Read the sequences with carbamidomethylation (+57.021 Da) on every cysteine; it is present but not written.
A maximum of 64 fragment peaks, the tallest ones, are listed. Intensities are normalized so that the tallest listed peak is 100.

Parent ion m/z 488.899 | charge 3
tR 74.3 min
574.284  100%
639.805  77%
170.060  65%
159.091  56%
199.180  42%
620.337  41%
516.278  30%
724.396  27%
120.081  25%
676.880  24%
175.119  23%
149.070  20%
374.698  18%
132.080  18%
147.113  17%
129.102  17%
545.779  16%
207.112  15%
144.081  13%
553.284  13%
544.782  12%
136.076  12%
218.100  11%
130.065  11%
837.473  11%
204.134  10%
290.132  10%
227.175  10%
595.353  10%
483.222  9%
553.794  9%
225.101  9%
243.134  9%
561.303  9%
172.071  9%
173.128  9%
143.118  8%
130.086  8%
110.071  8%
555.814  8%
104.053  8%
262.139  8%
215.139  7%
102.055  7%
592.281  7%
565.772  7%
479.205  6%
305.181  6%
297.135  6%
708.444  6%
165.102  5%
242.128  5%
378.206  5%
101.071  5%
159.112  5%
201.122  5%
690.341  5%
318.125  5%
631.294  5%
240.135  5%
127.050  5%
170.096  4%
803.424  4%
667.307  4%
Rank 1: WMGLNDRLGSCR - near certain
Formula: C60H97N21O18S2
Theoretical neutral mass: 1463.6762 Da
Bond coverage: 8 of 11
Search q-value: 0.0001
Protein's organism: Mus musculus
Order not shown by the fragments: L4-D6, G9-S10
Ion assignments: Imm-M (104.053), Imm-W (159.091), y1 (175.119), a2 (290.132), b2 (318.125), y6++ (374.698), y4 (479.205), precursor-NH3+++ (483.222), y9++ (545.779), b10++ (565.772), y10++ (574.284), y5 (592.281), y11-NH3++ (631.294), y11++ (639.805)

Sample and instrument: The sample derives from Mus musculus. Retinal proteomes of inherited retinal degeneration mouse models were compared with age- and sex-matched wild-type mice to find shared disease pathways and possible drug targets in retinitis pigmentosa. This set holds the rd10 cohort reared in darkness to postnatal day 28, then moved to cyclic light and sampled at postnatal day 38, with 6 rd10 and 6 wild-type retinas analysed by data-dependent acquisition. Sample conditions: material: retina; genotype: Pde6b rd10 homozygous; health: retinitis pigmentosa model; time: postnatal day 38; setting: dark rearing to postnatal day 28, then cyclic light rearing for 9 days; sex: female. The protein sample was treated with trypsin for digestion. Precursors were fragmented using HCD; instrument: Q Exactive.